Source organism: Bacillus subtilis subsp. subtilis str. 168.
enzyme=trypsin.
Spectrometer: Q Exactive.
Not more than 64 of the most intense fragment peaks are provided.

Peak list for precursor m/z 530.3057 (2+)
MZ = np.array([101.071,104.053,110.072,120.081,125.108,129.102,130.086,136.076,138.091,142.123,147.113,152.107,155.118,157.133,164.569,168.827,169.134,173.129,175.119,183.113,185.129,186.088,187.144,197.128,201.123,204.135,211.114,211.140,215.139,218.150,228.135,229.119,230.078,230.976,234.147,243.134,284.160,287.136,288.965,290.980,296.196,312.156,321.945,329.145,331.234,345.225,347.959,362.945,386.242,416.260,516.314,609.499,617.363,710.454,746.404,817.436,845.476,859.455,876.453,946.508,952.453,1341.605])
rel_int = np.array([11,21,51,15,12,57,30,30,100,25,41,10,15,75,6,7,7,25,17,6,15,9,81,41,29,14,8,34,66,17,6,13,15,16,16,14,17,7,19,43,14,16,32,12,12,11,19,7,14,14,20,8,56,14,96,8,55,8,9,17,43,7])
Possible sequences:
1. LTVETGQLAK	firm
Monoisotopic mass: 1058.5972 Da; Intensity explained: 41%; Cleavages seen: 7 of 9; Peptide ends: one end was not made by the enzyme
Peak annotations: 147.113 -> y_1, 218.150 -> y_2, 331.234 -> y_3, 516.314 -> y_5, 617.363 -> y_6, 746.404 -> y_7, 845.476 -> y_8, 215.139 -> b_2, 129.102 -> y_1-H2O, 130.086 -> y_1-NH3, 201.123 -> y_2-NH3, 197.128 -> b_2-H2O, 296.196 -> b_3-H2O, 187.144 -> a_2, 287.136 -> int TGQ, 101.071 -> imm Q